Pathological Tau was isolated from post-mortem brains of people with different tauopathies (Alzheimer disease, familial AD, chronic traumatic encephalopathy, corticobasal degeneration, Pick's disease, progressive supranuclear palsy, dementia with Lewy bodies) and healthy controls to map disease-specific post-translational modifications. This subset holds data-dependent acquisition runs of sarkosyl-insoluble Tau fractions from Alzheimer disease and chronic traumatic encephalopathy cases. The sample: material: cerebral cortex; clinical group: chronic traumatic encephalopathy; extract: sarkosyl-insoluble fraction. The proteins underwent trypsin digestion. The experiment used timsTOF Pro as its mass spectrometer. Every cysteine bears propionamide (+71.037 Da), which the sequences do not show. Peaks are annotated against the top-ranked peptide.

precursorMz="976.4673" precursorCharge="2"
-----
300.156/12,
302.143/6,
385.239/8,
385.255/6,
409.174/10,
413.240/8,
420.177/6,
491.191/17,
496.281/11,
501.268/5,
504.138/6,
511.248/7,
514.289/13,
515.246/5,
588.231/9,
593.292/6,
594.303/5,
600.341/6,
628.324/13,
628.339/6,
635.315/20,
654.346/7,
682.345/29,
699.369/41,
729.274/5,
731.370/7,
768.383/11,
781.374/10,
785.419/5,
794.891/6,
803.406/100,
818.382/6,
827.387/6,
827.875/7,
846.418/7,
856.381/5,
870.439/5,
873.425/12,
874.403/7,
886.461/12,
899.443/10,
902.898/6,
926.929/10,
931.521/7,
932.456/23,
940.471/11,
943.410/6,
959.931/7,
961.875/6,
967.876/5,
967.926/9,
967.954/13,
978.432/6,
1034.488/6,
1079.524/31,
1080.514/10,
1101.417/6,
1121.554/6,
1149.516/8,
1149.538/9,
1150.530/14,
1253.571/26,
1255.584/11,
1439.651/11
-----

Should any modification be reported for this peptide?
Yes. To be listed: oxidation on M15.

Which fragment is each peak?
300.16 is b3 | 413.24 is b4 | 496.28 is b5-H2O | 514.29 is b5 | 628.32 is b6 | 635.32 is y5 | 682.35 is b7-NH3 | 699.37 is b7 | 803.41 is y7 | 818.38 is y14-NH3^2 | 856.38 is b8-NH3 | 873.43 is b8 | 926.93 is y16^2 | 932.46 is y8 | 967.95 is precursor-NH3^2 | 1079.52 is y9 | 1149.52 is b10 | 1253.57 is y10

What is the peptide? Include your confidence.
- VAEITNACFEPANQM[+15.9949]VK (98%)

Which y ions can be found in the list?
y5, y7, y8, y9, y10 and y16.

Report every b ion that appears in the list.
b3, b4, b5, b6, b7, b8 and b10.

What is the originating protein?
Tubulin alpha-1A chain (TUBA1A, Q71U36), residues 288 to 304; it is shared, with other genes numbering 5.

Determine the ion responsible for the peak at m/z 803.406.
Peak at m/z 803.406, assigned y7: the last 7 residues (PANQMVK), charge 1+.